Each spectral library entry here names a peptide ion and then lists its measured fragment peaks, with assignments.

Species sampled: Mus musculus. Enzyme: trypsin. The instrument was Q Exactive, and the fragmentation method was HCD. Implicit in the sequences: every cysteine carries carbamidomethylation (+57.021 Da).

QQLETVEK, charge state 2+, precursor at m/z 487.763
(70.066 9.9) / (72.081 14.7) <imm V> / (74.061 6.9) <imm T> / (84.045 14.4) <imm E-H2O>
(84.081 32.0) <imm K-NH3> / (86.097 100.0) <imm L/I> / (101.071 8.9) <a1> / (102.055 9.5) <imm E>
(110.072 17.5) / (129.066 11.3) / (129.102 46.9) <y1-H2O> / (130.086 24.1) <y1-NH3>
(147.113 60.1) <y1> / (159.092 9.9) / (175.119 5.7) / (187.145 13.6)
(199.181 8.6) / (201.123 9.2) <internal TV> / (215.139 6.6) / (217.082 7.4)
(227.114 19.9) / (227.175 15.0) / (229.118 24.0) <internal VE> / (240.098 12.6) <b2-NH3>
(242.149 8.9) <internal QL> / (242.186 9.5) / (258.145 10.9) <y2-H2O> / (260.197 36.2)
(276.156 9.0) <y2> / (373.281 7.5) / (398.220 6.8) / (476.271 9.3) <y4>
(478.757 18.1) <precursor-H2O++> / (532.285 9.0) / (572.290 8.9) / (632.301 10.9)
(661.325 11.5) / (718.399 10.1) <y6> / (732.363 11.9) / (758.367 9.3)
Match confidence: 0.99

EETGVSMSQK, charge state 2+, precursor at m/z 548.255
(84.045 33.8) <imm E-H2O> / (84.082 24.3) <imm K-NH3> / (92.332 13.4) / (102.056 13.9) <a1>
(110.072 13.5) / (110.218 6.4) / (113.629 7.7) / (121.887 6.2)
(129.067 21.6) / (129.103 29.6) <y1-H2O> / (130.087 9.9) <y1-NH3> / (140.613 5.8)
(147.113 28.9) <y1> / (159.077 5.9) <internal TG> / (175.120 8.2) / (189.465 8.2)
(195.076 9.8) / (231.098 24.7) <a2> / (240.099 25.7) / (241.083 29.7) <b2-H2O>
(258.146 9.9) <y2-NH3> / (259.093 23.5) <b2> / (260.075 7.3) / (278.153 8.8)
(324.119 11.1) / (362.205 38.1) <y3> / (381.142 12.1) / (398.152 7.8)
(399.154 27.3) <b4-H2O> / (455.185 6.8) / (493.248 6.2) <y4> / (495.435 7.3)
(533.040 6.4) / (569.787 6.1) / (580.277 100.0) <y5> / (679.345 14.2) <y6>
(736.367 27.4) <y7> / (837.410 13.3) <y8> / (838.401 7.4) / (849.431 8.9)
Match confidence: 0.99

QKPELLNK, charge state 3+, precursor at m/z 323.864
(70.066 26.3) <imm P> / (72.082 30.4) / (84.045 13.1) <imm E-H2O> / (84.082 43.9) <imm K-NH3>
(86.097 100.0) <imm L/I> / (102.056 4.6) <imm E> / (110.072 17.2) / (129.103 54.6) <y1-H2O>
(130.087 12.9) <y1-NH3> / (136.076 19.5) / (147.113 18.0) <y1> / (157.134 14.1)
(159.090 4.6) / (159.113 5.7) / (175.119 16.0) / (195.088 4.1)
(199.108 3.6) <internal PE-CO> / (199.181 5.4) / (209.092 4.5) <internal PE-H2O> / (215.085 4.0)
(226.119 8.8) / (227.103 10.5) <internal PE> / (240.135 9.1) <b2-NH3> / (244.130 6.7) <y2-NH3>
(261.156 17.6) <y2> / (332.213 3.8) / (337.187 5.1) <b3-NH3> / (338.183 18.4)
(340.188 7.3) <internal PEL> / (345.168 8.8) / (357.215 3.8) <y6++> / (374.240 12.3) <y3>
(419.190 4.4) / (460.251 3.9) / (461.252 10.1) / (466.231 8.6) <b4-NH3>
(487.326 3.9) <y4> / (510.232 5.0) / (579.316 3.6) <b5-NH3> / (713.421 3.6) <y6>
Match confidence: 0.99

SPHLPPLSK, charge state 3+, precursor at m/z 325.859
(70.066 100.0) <imm P> / (72.082 28.6) / (84.081 20.3) <imm K-NH3> / (85.029 26.9)
(86.097 84.5) <imm L/I> / (97.029 6.0) / (110.072 11.6) <imm H> / (120.081 20.9)
(127.039 8.3) / (129.102 20.4) <y1-H2O> / (130.087 12.8) <y1-NH3> / (136.076 6.8)
(145.050 19.6) / (147.113 28.8) <y1> / (155.118 9.7) / (169.133 11.8)
(173.081 8.6) / (175.119 13.2) / (203.121 6.2) / (216.134 7.1) <y2-H2O>
(217.137 10.5) / (234.145 29.4) <y2> / (235.118 10.7) <internal PH> / (247.118 21.7)
(251.151 13.0) <internal HL> / (272.172 8.8) / (294.181 9.6) / (304.140 14.4) <b3-H2O>
(322.151 15.3) <b3> / (347.228 9.8) <y3> / (408.224 18.5) / (419.244 14.3)
(423.235 8.2) / (435.235 17.5) <b4> / (444.281 20.7) <y4> / (532.285 6.8) <b5>
(538.260 6.5) / (539.264 14.3) / (541.333 8.0) <y5> / (550.286 10.1)
Match confidence: 0.99